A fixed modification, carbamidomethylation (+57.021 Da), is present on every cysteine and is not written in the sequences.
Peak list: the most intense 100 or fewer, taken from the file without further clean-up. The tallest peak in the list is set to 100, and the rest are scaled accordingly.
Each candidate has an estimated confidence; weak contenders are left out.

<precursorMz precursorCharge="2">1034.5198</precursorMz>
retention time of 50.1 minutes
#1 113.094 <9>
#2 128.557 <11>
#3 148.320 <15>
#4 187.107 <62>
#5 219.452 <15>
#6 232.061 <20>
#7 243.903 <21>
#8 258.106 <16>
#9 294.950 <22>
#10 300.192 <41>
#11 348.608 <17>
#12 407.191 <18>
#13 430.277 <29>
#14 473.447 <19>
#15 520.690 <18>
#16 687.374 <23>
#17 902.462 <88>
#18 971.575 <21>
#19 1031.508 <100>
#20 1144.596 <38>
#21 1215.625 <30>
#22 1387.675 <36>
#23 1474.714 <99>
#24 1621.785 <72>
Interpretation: SVLFFSGDALESQQEGVVR
Conf.: 99%
Mods: none
Formula: C91H142N24O31
Calculated mass: 2067.0273 Da
Precursor error: -1.1 ppm
Explained intensity: 75%
Taxon: Homo sapiens
Neutral mass: 2067.025 Da
Residues the ladder does not order: S1-V2, G7-D8, S12-Q13, Q14-E15, G16-R19
Peak identities:
ion	m/z
b2	187.11
QE internal	258.11
b3	300.19
y4	430.28
y6	687.37
y8	902.46
y9	1031.51
y10	1144.60
y11	1215.63
y13	1387.68
y14	1474.71
y15	1621.79

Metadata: Taxon: Homo sapiens. Protein digestion was performed with trypsin. Fragmented by HCD.